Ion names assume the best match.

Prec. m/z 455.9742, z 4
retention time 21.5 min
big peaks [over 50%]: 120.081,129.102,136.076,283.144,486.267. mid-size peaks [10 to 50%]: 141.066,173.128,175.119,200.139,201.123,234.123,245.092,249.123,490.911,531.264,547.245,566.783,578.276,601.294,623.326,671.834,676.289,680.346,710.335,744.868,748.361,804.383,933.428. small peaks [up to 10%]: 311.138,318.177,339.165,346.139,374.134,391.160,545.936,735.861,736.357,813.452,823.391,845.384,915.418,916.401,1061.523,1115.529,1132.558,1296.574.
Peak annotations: 120.081 imm(F); 175.119 y1; 391.160 internal NFE; 531.264 y8^2; 545.936 y13^3; 547.245 y4; 566.783 y9^2; 623.326 y10^2; 671.834 y11-17^2; 676.289 y5; 680.346 y11^2; 735.861 y12-18^2; 736.357 y12-17^2; 744.868 y12^2; 804.383 y6; 915.418 y7-18; 916.401 y7-17; 933.428 y7; 1061.523 y8; 1115.529 y9-17; 1132.558 y9
Call: ANFENLAKEKEQEDR (99%)
PTMs: none | Calculated monoisotopic mass: 1819.8701 Da | Error: -1.3 ppm | Matched intensity: 39% | Bond coverage: 11 of 14 | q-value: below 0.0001 | Protein: Src substrate cortactin (CTTN, Q14247) | Position in protein: 352-366 | Taxon: Homo sapiens | Residues whose order the peaks leave open: A1-N2, Q12-D14

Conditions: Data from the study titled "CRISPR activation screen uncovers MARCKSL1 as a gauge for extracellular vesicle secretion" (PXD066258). This one is from Homo sapiens. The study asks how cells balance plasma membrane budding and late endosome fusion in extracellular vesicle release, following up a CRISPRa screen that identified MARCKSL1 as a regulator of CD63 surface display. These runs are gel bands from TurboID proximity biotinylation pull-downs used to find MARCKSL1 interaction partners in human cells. Protein cleavage by trypsin. Fragmentation: HCD.